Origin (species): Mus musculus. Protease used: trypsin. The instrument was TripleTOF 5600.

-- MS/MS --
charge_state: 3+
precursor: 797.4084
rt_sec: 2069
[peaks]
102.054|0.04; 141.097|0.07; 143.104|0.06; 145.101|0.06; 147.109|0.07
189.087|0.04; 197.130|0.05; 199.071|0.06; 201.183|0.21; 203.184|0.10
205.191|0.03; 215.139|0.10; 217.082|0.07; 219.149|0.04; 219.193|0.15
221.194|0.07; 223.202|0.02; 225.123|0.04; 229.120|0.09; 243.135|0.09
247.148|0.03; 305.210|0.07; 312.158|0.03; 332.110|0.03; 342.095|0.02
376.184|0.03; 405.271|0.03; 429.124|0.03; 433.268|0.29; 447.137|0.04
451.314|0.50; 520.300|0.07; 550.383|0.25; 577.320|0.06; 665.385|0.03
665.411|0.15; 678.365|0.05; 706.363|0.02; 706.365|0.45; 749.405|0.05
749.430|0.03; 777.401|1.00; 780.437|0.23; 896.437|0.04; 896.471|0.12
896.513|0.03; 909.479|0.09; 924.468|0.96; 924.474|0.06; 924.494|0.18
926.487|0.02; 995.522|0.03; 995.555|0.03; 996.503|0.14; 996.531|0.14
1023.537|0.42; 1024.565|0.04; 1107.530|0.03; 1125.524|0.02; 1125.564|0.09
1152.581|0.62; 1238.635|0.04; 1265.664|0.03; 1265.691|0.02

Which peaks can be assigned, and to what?
imm. E at 102.054, int ES-CO at 189.087, int ES-H2O at 199.071, int EL-CO at 215.139, int ES at 217.082, int EL-H2O at 225.123, int EL at 243.135, whole tag at 305.210, int SED at 332.110, int FVE at 376.184, a1 at 405.271, b1 at 433.268, int SEDD at 447.137, y1 at 451.314, b2 at 520.300, y2 at 550.383, b3 at 577.320, y3 at 665.411, a4 at 678.365, b4 at 706.365, a5 at 749.405, b5 at 777.401, y4 at 780.437, a6 at 896.471, y5 at 909.479, b6 at 924.474, y6 at 996.503, b7 at 1023.537, y7-H2O at 1107.530, y7 at 1125.564, b8 at 1152.581, y8 at 1238.635, b9 at 1265.664

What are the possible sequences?
[+304.2054]-QSGEAFVELESEDDVK[+304.2054]
Assignment confidence: 99%

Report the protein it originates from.
Heterogeneous nuclear ribonucleoprotein F (Hnrnpf, Q9Z2X1), residues 53 to 68.

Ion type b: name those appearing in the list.
b1, b2, b3, b4, b5, b6, b7, b8 and b9.

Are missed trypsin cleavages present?
No, none.

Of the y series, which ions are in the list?
y1, y2, y3, y4, y5, y6, y7 and y8.